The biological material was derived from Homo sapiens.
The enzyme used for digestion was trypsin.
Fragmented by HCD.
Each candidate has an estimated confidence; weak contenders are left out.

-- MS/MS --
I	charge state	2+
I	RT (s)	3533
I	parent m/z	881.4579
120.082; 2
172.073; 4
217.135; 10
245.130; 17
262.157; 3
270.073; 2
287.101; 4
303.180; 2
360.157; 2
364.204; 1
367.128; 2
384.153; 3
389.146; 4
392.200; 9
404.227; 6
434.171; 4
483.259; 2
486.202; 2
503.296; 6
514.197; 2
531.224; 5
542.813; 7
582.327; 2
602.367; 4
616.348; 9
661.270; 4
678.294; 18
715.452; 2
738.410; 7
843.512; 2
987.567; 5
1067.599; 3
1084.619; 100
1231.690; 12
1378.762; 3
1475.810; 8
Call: NGDPFFPGSQLVVTQR, probability 99%
Modified residues: none; Intensity explained: 95%; Protein: Doublecortin domain-containing protein 2B (DCDC2B, A2VCK2); Location: 16-31; Order not fixed by the main ion series: N1-G2, G8-S9, Q15-R16
Annotated peaks: [(120.082, "imm. F"), (172.073, "b2"), (217.135, "internal PF-CO"), (245.130, "internal PF"), (270.073, "b3-NH3"), (287.101, "b3"), (303.180, "y2"), (360.157, "internal DPF"), (367.128, "b4-NH3"), (384.153, "b4"), (392.200, "internal PFF"), (404.227, "y3"), (483.259, "internal PGSQL"), (503.296, "y4"), (514.197, "b5-NH3"), (531.224, "b5"), (542.813, "y10 2+"), (582.327, "internal PGSQLV"), (602.367, "y5"), (616.348, "y11 2+"), (661.270, "b6-NH3"), (678.294, "b6"), (715.452, "y6"), (738.410, "y13 2+"), (843.512, "y7"), (987.567, "y9"), (1067.599, "y10-NH3"), (1084.619, "y10"), (1231.690, "y11"), (1378.762, "y12"), (1475.810, "y13")]